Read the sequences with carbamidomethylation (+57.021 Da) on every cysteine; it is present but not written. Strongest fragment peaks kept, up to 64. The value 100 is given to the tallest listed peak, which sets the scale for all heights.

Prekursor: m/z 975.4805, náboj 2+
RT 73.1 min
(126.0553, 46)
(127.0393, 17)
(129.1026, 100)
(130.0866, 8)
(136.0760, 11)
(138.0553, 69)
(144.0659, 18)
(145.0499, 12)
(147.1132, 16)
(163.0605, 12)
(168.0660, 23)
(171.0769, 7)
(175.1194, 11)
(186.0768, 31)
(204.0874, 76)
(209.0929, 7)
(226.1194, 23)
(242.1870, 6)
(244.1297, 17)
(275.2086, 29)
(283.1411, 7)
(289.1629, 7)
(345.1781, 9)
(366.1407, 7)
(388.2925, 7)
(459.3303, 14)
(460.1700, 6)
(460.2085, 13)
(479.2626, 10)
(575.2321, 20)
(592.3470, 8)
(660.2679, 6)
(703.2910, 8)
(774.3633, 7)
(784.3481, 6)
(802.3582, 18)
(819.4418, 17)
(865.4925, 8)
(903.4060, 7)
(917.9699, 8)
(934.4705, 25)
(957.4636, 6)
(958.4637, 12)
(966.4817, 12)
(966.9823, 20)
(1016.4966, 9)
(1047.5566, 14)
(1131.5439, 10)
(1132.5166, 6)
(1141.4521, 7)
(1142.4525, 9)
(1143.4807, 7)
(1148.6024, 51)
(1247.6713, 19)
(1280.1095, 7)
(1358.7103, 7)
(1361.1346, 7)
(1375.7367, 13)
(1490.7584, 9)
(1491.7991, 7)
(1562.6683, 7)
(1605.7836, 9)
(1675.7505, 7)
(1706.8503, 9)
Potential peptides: {"DKTDDQVTIDCAEAIKK": "99%"}
Share of listed intensity explained: 53%
Bonds covered: 14 of 16
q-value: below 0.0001
Order not fixed by the main ion series: C11-E13
Ions assigned: y1-H2O 129.10, y1-NH3 130.09, y1 147.11, b2-H2O 226.12, internal IK 242.19, b2 244.13, y2 275.21, b3 345.18, y3 388.29, y4 459.33, internal TDDQ 460.17, b4 460.21, b5 575.23, b6 703.29, a7 774.36, b7-H2O 784.35, b7 802.36, y7 819.44, b8 903.41, y16 2+ 917.97, y8 934.47, parent-H2O 2+ 966.48, parent-H2O 2+ isotope 966.98, b9 1016.50, y9 1047.56, y10 1148.60, y11 1247.67, y12-NH3 1358.71, y12 1375.74, y13 1490.76, b14 1562.67, y14 1605.78, b15 1675.75

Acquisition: The origin of the sample is Bombyx mori. Silkworm proteins, HILIC-enriched and trypsin-digested in solution (or gel bands in-gel digested), run on an Ultimate 3000 nano-HPLC with PepMap precolumn and a Q Exactive HF by LC-MS/MS. Recorded for this sample: extract: HILIC glycopeptide enrichment, trypsin in-solution digest. The digest was prepared with trypsin. Run on Q Exactive HF, fragmented with HCD.